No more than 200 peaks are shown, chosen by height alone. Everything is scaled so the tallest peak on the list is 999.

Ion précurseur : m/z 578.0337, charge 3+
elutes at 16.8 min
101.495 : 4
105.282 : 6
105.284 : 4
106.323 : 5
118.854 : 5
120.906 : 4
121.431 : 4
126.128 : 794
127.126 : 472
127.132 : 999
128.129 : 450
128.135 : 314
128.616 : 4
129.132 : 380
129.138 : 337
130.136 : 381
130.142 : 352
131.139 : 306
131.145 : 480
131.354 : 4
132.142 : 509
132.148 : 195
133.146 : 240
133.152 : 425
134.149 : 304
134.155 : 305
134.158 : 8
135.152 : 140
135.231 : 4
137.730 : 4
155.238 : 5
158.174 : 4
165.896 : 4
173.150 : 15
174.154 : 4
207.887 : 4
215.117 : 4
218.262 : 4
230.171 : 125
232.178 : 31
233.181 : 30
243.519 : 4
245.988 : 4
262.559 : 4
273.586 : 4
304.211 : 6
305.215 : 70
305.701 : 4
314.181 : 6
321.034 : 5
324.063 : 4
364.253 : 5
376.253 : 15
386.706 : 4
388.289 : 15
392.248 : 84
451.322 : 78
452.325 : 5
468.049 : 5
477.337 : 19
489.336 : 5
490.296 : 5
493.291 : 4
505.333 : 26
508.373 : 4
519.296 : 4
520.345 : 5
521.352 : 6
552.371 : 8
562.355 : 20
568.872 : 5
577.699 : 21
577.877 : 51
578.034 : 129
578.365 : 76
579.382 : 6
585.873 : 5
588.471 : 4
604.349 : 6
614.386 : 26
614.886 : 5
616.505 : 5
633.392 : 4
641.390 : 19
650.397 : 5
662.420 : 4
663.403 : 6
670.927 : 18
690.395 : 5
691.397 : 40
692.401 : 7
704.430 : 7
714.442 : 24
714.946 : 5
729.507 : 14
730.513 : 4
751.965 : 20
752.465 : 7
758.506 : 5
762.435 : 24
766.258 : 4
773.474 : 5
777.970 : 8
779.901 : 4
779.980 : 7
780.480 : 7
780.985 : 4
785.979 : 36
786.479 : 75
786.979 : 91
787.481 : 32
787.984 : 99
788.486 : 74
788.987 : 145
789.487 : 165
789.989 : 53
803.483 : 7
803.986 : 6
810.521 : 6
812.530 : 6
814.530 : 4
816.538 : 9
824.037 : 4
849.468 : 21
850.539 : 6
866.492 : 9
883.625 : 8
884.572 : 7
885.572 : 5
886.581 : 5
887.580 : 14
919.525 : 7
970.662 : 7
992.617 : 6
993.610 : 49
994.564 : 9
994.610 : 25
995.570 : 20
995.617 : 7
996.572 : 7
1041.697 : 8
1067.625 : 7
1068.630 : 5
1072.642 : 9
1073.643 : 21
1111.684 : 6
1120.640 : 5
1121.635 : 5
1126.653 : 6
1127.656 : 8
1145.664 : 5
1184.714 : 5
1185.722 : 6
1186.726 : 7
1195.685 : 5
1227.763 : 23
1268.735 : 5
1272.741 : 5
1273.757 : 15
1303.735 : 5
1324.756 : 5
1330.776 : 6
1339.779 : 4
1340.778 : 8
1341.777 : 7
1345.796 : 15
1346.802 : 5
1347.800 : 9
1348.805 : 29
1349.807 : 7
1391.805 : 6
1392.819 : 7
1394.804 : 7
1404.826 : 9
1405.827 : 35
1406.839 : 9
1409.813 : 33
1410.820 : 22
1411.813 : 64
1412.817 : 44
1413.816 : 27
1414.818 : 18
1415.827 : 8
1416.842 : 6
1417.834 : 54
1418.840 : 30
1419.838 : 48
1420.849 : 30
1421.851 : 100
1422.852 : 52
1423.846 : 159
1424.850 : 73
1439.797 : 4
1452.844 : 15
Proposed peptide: (tmtpro)-SIGEASK(tmtpro)K(tmtpro) (prob. 99%)
Molecular formula: C58[13C]21H137N13[15N]6O22
Calculated mass: 1731.0712 Da
Explained intensity: 75%
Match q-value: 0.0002
Source protein: Talin-2 (Tln2, Q71LX4)
Protein positions: 1218-1225
Organism: Mus musculus
Residues the ladder does not order: none
Identified fragments: 126.128 (reporter) | 127.126 (reporter) | 127.132 (reporter) | 128.129 (reporter) | 128.135 (reporter) | 129.132 (reporter) | 129.138 (reporter) | 130.136 (reporter) | 130.142 (reporter) | 131.139 (reporter) | 131.145 (reporter) | 132.142 (reporter) | 132.148 (reporter) | 133.146 (reporter) | 133.152 (reporter) | 134.149 (reporter) | 134.155 (reporter) | 134.158 (reporter) | 135.152 (reporter) | 305.215 (cleaved tag) | 364.253 (a1) | 392.248 (b1) | 451.322 (y1) | 452.325 (y1+i) | 477.337 (a2) | 505.333 (b2) | 521.352 (y4²⁺) | 562.355 (b3) | 578.034 (p³⁺) | 578.365 (p³⁺+i) | 585.873 (y5²⁺) | 614.386 (y6²⁺) | 614.886 (y6²⁺+i) | 641.390 (b7²⁺) | 663.403 (a4) | 670.927 (y7²⁺) | 691.397 (b4) | 692.401 (b4+i) | 762.435 (b5) | 849.468 (b6) | 883.625 (y2) | 970.662 (y3) | 1041.697 (y4) | 1227.763 (y6)

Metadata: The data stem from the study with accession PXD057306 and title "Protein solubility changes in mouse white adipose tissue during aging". The sample was sourced from Mus musculus. The sample was digested using trypsin. These are HCD spectra acquired on Q Exactive HF.